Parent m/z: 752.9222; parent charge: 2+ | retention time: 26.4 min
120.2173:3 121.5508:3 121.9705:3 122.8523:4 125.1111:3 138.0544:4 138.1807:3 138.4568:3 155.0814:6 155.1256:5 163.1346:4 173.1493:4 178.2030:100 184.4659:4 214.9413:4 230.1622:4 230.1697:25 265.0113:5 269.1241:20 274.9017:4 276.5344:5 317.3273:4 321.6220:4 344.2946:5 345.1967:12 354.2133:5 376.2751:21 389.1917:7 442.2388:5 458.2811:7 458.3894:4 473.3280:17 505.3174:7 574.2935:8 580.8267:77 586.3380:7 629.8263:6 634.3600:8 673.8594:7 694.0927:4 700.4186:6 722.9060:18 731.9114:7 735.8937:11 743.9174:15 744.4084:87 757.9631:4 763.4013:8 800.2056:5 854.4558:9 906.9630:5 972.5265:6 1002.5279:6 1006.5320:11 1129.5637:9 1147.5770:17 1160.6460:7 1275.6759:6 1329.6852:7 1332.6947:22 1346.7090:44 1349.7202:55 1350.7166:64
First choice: [+229.1629]-DIQREEEK[+229.1629]
Conf.: 0.99
Not ruled out: none close
Elemental formula: C58[13C]8H111N15[15N]2O22
Calculated monoisotopic mass: 1503.8299 Da
Mass error: -0.0 ppm
Bonds covered: 7 of 7
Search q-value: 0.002
Protein: Charged multivesicular body protein 3 (Chmp3, Q9CQ10)
Residues: 36-43
Organism: Mus musculus
Observed mass: 1503.830 Da
Peak assignments: 230.17: tag ion, 345.20: b1, 376.28: y1, 458.28: b2, 505.32: y2, 580.83: y7^2+, 586.34: b3, 634.36: y3, 743.92: prec-18^2+, 744.41: prec-17^2+, 763.40: y4, 854.46: b5-17, 1129.56: b7, 1160.65: y7

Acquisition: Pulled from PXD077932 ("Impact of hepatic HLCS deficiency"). The sample comes from Mus musculus. Recorded for this sample: run type: fraction series; material: liver; genotype: Hlcs floxed; time: 24 h fasted; tmt mix: eGFP-injected control and iCre-injected Hlcs liver knockout; fraction: 11. Proteolytic enzyme: trypsin. Instrument: Orbitrap Fusion Lumos, HCD.